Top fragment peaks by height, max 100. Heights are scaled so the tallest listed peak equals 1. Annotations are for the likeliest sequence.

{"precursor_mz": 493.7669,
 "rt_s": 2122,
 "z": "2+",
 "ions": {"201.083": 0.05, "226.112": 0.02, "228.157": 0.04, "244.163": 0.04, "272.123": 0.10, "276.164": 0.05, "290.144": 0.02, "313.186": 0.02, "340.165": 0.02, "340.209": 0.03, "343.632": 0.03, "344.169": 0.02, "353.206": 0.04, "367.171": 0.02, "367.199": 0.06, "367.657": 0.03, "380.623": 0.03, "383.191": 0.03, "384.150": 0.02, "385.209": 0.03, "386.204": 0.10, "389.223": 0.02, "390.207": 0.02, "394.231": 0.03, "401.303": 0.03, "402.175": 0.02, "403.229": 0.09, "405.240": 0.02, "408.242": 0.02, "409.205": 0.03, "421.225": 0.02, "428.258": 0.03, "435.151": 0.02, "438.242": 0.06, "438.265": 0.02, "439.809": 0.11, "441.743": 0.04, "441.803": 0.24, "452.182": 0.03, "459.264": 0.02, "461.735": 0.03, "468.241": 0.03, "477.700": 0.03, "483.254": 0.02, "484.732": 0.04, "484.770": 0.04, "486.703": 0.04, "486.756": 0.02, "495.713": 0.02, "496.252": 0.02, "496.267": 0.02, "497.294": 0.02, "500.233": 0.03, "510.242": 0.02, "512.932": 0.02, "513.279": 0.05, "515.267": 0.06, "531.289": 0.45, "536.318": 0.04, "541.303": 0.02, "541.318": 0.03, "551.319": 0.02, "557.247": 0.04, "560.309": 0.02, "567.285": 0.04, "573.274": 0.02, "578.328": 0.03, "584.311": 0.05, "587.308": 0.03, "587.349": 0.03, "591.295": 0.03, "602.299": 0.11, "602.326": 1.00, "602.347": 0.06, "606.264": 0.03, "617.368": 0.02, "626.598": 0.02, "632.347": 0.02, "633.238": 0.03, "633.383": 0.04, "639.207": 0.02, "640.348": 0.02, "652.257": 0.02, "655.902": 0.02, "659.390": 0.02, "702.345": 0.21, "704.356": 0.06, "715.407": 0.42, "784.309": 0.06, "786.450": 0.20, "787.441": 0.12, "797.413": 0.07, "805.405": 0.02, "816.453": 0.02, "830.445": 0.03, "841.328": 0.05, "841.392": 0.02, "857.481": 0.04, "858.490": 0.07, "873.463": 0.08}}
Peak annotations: 602.326 [y5], 531.289 [y4], 715.407 [y6], 786.450 [y7], 386.204 [y3-17], 272.123 [b3], 403.229 [y3], 367.199 [b4-18], 438.242 [b5-18], 513.279 [y4-18], 201.083 [b2], 584.311 [b6], 484.770 [prec-18^2+], 857.481 [y8], 567.285 [b6-17], 385.209 [b4], 290.144 [y2], 313.186 [internal LAQ]
Assignment: EAALAQIDR
Confidence: 0.99
Modifications: none | Molecular formula: C41H71N13O15 | Precursor error: -0.0 ppm | Share of listed intensity explained: 47% | Cleavages seen: 7 of 8 | Species: Caulobacter vibrioides | Measured neutral mass: 985.519 Da | Specificity: one end was not made by the enzyme

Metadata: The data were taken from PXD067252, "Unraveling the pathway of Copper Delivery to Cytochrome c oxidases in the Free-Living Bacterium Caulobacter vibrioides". The sample was obtained from Caulobacter vibrioides NA1000. Experimental condition: strain: NA1000; material: whole cells. Protease for the digest: trypsin. Which instrument? timsTOF Pro.